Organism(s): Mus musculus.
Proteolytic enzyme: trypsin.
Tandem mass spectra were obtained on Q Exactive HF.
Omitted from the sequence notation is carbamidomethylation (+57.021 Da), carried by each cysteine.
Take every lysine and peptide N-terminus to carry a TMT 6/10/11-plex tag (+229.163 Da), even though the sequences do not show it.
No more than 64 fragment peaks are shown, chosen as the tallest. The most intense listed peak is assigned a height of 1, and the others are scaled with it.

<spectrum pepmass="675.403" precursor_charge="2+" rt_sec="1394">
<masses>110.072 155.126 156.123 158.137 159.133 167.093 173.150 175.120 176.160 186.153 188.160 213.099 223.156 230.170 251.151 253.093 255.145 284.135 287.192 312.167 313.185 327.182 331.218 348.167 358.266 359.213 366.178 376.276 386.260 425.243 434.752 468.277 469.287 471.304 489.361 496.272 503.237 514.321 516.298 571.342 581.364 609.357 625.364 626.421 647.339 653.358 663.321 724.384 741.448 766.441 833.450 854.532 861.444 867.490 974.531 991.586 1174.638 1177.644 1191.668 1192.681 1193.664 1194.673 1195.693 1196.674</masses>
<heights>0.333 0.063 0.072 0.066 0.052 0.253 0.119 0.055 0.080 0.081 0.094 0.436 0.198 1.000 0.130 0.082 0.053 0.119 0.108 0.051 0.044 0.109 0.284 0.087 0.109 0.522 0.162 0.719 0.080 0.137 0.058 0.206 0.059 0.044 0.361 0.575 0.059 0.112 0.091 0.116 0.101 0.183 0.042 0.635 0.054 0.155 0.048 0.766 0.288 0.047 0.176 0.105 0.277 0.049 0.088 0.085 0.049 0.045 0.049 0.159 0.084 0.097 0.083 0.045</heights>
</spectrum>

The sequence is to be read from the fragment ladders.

At charge 2+, a precursor m/z of 675.403 gives a neutral mass of 1348.791 Da.

Start at 19.018 (water plus a proton) and follow the y series from the C-terminus:
y1 376.276: +357.258 = K(+229.16)
y2 489.361: +113.085 = L/I
y3 626.421: +137.060 = H
y4 741.448: +115.027 = D
y5 854.532: +113.084 = L/I
y6 991.586: +137.054 = H
Going from the last y ion to the whole peptide (MH+): 358.21 = E with the terminal +229.16

Beginning at a proton (1.007), read the b ions from the N-terminus:
b1 359.213: +358.206 = E with the terminal +229.16
b2 496.272: +137.059 = H
b3 609.357: +113.085 = L/I
b4 724.384: +115.027 = D
b5 861.444: +137.060 = H
b6 974.531: +113.087 = L/I
Gap between the last b ion and the whole peptide (MH+, less water): 357.26 = K(+229.16)

We match the spectrum to EHIDHIK, calculated mass 1348.787 Da. The ladders do not distinguish L from I.

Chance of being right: 99%
Peak annotations: 110.072 imm. H, 223.156 internal HI-CO, 230.170 cleaved tag, 251.151 internal HI, 253.093 internal DH, 331.218 a1, 358.266 y1-H2O, 359.213 b1, 366.178 internal HID, 376.276 y1, 468.277 a2, 489.361 y2, 496.272 b2, 503.237 internal HIDH, 581.364 a3, 609.357 b3, 626.421 y3, 724.384 b4, 741.448 y4, 833.450 a5, 854.532 y5, 861.444 b5, 974.531 b6, 991.586 y6